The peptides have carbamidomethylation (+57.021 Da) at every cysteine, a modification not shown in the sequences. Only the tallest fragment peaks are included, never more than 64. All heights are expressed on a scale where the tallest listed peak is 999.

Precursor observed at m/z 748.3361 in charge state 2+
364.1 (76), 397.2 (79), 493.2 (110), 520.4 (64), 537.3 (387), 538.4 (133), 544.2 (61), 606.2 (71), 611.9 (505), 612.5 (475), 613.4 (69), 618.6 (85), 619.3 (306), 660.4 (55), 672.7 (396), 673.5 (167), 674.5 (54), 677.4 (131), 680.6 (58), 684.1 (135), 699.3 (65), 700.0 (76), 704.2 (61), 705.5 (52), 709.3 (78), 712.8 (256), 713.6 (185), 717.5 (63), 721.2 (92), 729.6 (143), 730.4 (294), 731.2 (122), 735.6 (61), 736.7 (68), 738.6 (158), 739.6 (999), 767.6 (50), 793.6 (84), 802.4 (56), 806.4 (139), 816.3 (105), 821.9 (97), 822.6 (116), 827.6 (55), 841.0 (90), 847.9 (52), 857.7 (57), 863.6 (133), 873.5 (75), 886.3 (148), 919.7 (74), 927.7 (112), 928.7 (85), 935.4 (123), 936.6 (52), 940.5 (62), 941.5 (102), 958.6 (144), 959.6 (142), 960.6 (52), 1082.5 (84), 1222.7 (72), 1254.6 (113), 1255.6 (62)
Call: QLGDFEEALEGCK, almost certain
Mods: only the fixed ones; Molecular formula: C63H98N16O24S; Calculated mass: 1494.6661 Da; Share of listed intensity explained: 26%; Cleavages seen: 8 of 12; Protein's organism: Chlamydomonas reinhardtii
What each peak is: 364.1 (y3) | 493.2 (y4) | 606.2 (y5) | 677.4 (y6) | 806.4 (y7) | 935.4 (y8) | 1082.5 (y9) | 1254.6 (y11) | 660.4 (y6-NH3) | 397.2 (b4-NH3) | 544.2 (b5-NH3) | 802.4 (b7-NH3) | 873.5 (b8-NH3) | 739.6 (precursor-H2O++) | 936.6 (y8 iso1) | 1255.6 (y11 iso1)

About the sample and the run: The sample derives from Chlamydomonas reinhardtii. Recorded for this sample: run type: fraction series; strain: UTEX 2337 (cell wall-less); material: whole cells; extract: nuclear extract (CelLytic PN kit); method: size exclusion fractionation (BioSep-SEC-s4000), Orbitrap Fusion; fraction: 34. The proteins had been digested by trypsin. Fragments were measured at unit resolution, so match them within 0.5 m/z.